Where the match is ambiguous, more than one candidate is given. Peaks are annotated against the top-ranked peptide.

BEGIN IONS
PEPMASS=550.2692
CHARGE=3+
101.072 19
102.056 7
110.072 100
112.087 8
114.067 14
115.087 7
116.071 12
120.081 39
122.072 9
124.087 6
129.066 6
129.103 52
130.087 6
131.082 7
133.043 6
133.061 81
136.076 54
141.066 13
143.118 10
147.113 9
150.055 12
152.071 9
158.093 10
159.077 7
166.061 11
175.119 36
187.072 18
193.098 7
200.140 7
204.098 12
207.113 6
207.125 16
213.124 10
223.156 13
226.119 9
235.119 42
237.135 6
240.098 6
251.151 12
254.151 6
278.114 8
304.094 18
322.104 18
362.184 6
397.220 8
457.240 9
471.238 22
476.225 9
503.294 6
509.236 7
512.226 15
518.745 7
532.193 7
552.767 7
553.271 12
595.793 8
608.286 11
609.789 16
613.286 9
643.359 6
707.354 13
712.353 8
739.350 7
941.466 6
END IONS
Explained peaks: 110.072 H immonium, 120.081 F immonium, 133.061 y(1), 136.076 Y immonium, 187.072 y(2)-NH3, 204.098 y(2), 207.125 int. PH-CO, 226.119 b(2)-NH3, 235.119 int. PH, 278.114 int. YN, 397.220 b(4)-CH4SO, 471.238 b(8)^2+, 512.226 int. PHYN, 552.767 b(9)^2+, 608.286 b(5), 609.789 b(10)^2+, 643.359 b(6)-CH4SO, 707.354 b(6), 739.350 int. PHYNLN, 941.466 b(8)
Proposed sequence: KNAM[Oxidation]FVPHYNLNAN
Confidence: near certain
Next best: -
Modified residues: oxidation on M4; Formula: C73H109N21O21S; Monoisotopic mass: 1647.7828 Da; Precursor mass error: +1.8 ppm; Matched intensity: 51%; Cleavages seen: 7 of 13; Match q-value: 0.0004; Specificity: one end was not made by the enzyme; Order taken from the database: K1-F5, P7-H8, L11-N12

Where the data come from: Digestion was done with trypsin.